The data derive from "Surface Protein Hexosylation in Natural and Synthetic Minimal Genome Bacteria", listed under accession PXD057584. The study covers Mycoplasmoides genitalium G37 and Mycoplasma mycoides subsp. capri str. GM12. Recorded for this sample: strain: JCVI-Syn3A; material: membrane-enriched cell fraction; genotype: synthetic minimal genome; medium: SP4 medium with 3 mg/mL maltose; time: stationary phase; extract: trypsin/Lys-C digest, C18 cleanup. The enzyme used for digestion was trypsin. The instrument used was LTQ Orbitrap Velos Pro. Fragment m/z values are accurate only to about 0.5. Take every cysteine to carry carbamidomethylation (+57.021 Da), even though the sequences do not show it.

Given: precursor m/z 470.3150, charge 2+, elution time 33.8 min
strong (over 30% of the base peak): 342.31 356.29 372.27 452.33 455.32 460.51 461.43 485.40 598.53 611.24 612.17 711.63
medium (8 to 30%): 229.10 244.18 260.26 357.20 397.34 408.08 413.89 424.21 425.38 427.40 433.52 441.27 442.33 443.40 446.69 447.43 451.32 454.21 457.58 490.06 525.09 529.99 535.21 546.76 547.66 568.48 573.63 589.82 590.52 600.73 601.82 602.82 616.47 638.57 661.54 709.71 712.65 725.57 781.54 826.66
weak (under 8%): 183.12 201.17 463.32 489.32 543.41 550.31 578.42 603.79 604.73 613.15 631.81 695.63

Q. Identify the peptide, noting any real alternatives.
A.
1. IDILIKPK (99%)

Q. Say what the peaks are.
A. 201.17 (a2) | 229.10 (b2) | 244.18 (y2) | 342.31 (b3) | 356.29 (y6(2+)) | 372.27 (y3) | 413.89 (y7(2+)) | 427.40 (a4) | 455.32 (b4) | 461.43 (parent-H2O(2+)) | 485.40 (y4) | 550.31 (b5-H2O) | 568.48 (b5) | 598.53 (y5) | 711.63 (y6) | 712.65 (y6 M+1) | 826.66 (y7)

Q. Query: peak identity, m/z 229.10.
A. m/z 229.10 represents b2, namely the first 2 residues (ID), charge 1+.

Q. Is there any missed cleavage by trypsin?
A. Missed sites: 0.

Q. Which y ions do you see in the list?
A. y2, y3, y4, y5, y6 and y7.